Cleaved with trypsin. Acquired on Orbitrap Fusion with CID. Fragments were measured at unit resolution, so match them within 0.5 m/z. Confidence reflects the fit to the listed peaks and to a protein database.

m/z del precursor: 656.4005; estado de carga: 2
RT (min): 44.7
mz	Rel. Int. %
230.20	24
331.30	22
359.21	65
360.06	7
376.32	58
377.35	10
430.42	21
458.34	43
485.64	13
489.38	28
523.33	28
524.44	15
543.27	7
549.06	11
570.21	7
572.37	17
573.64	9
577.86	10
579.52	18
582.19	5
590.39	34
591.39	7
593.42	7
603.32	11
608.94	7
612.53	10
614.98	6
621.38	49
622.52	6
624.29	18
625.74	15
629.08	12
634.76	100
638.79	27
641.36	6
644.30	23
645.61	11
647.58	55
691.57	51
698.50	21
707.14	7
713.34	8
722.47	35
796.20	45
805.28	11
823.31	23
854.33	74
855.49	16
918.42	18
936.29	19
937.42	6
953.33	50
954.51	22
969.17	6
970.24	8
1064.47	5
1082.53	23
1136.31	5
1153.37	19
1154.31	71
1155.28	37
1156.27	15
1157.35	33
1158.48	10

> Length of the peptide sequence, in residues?
7 residues long.

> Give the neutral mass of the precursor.
Result 1310.786 Da; calc: (m/z − 1.00728) × 2.

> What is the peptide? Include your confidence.
(+229.16)-EVYTTLK(+229.16) (very strong, 99%)

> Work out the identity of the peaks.
a1	331.30
b1	359.21
b1+i	360.06
y1	376.32
y1+i	377.35
a2	430.42
b2	458.34
y2	489.38
y3-H2O	572.37
y3	590.39
y3+i	591.39
a3	593.42
b3-H2O	603.32
b3	621.38
b3+i	622.52
prec-H2O^2	647.58
y4	691.57
b4	722.47
b5	823.31

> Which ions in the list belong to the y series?
y1, y2, y3 and y4.